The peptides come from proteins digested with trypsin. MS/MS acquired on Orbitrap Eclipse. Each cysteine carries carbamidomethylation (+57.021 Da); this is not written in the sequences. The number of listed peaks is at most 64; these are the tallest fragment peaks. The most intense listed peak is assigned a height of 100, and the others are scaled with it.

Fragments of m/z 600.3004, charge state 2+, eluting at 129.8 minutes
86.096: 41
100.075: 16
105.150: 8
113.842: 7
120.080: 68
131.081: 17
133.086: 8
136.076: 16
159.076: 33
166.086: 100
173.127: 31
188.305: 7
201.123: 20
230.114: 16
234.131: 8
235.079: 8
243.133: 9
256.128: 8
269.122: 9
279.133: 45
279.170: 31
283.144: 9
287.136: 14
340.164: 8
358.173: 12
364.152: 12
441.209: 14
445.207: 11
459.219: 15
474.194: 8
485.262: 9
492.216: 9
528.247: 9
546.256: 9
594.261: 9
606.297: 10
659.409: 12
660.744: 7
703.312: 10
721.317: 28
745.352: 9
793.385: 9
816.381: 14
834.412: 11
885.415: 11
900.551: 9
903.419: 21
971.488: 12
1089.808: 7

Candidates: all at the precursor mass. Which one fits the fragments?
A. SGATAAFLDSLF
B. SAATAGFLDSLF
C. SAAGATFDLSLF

Candidate C, SAAGATFDLSLF. Count the b and y ions that match: 5 for A, 7 for B and 10 for C.

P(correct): 0.99
Annotated peaks: 166.086 is y1 | 279.170 is y2 | 159.076 is b2 | 230.114 is b3 | 287.136 is b4 | 358.173 is b5 | 459.219 is b6 | 606.297 is b7 | 721.317 is b8 | 834.412 is b9 | 269.122 is b4-18 | 340.164 is b5-18 | 441.209 is b6-18 | 703.312 is b8-18 | 816.381 is b9-18 | 903.419 is b10-18 | 131.081 is a2 | 173.127 is int LS-28 | 201.123 is int LS | 364.152 is int TFD | 86.096 is L/I immonium | 120.080 is F immonium